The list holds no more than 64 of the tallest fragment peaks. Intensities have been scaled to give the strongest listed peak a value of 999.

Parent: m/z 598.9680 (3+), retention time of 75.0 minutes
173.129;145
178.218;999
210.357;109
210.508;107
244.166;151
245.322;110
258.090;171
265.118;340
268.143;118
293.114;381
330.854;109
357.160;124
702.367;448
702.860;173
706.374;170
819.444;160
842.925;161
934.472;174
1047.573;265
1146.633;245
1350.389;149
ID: YEVPC[Carbamidomethyl]VLDLK[GG]MGTR (prob. 0.99)
Mass error: +1.0 ppm
Intensity explained: 52%
Cleavages seen: 7 of 13
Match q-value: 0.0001
Source protein: Inositol hexakisphosphate kinase 2 (IP6K2, Q9UHH9)
Peaks accounted for: 702.367 y11^2 | 293.114 b2 | 265.118 a2 | 1047.573 y8 | 1146.633 y9 | 934.472 y7 | 258.090 internal PC[Carbamidomethyl] | 706.374 y5 | 819.444 y6 | 357.160 internal VPC[Carbamidomethyl]

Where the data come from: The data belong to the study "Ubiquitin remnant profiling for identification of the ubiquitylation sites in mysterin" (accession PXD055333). Sample source (organism): Homo sapiens. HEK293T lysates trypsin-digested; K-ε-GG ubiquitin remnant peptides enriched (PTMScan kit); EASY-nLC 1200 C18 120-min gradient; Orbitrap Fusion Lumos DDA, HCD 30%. Conditions of this sample: strain: HEK293T; material: cells; genotype: mysterin RING finger and RZ finger mutant (H4014N/H4509A) overexpression; extract: K-ε-GG ubiquitin remnant peptide enrichment. The enzyme used for digestion was trypsin. Which instrument and fragmentation? Orbitrap Fusion Lumos and HCD.